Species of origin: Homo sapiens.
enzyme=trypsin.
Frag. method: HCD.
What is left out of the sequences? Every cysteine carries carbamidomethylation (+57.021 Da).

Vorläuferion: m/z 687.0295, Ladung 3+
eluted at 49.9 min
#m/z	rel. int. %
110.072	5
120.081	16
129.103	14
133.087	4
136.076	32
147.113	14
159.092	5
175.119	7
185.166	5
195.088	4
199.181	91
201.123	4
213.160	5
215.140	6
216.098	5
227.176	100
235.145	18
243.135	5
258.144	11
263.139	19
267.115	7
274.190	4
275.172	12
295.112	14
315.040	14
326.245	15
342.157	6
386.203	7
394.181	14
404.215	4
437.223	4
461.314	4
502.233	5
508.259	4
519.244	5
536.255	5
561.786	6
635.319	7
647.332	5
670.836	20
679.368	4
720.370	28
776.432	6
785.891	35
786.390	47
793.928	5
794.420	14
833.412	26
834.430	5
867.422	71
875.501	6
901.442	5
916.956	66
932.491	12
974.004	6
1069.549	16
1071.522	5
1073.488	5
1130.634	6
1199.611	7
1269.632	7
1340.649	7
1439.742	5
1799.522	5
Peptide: LLVYMVAAEHVWKDEQK (0.99)
PTMs: none; Monoisotopic mass: 2058.0608 Da; Error: +2.8 ppm; Explained intensity: 81%; Bond coverage: 14 of 16; Protein: Gap junction beta-7 protein (GJB7, Q6PEY0); Protein positions: 33-49; Stretches of unproven order: A8-E9
Fragment matches:
147.113 y1 +K
275.172 y2 +Q
404.215 y3 +E
519.244 y4 +D
647.332 y5 +K
833.412 y6 +W
932.491 y7 +V
1069.549 y8 +H
1269.632 y10 +AE
635.319 y10++
1340.649 y11 +A
670.836 y11++
1439.742 y12 +V
720.370 y12++
785.891 y13++ +M
867.422 y14++ +Y
916.956 y15++ +V
227.176 b2 +LL
326.245 b3 +V
129.103 y1-H2O
258.144 y2-NH3
386.203 y3-H2O
199.181 a2
185.166 int. LV-CO
213.160 int. LV
235.145 int. VY-CO
263.139 int. VY
267.115 int. YM-CO
295.112 int. YM
394.181 int. VYM
110.072 imm. H
136.076 imm. Y
159.092 imm. W
786.390 y13++ iso1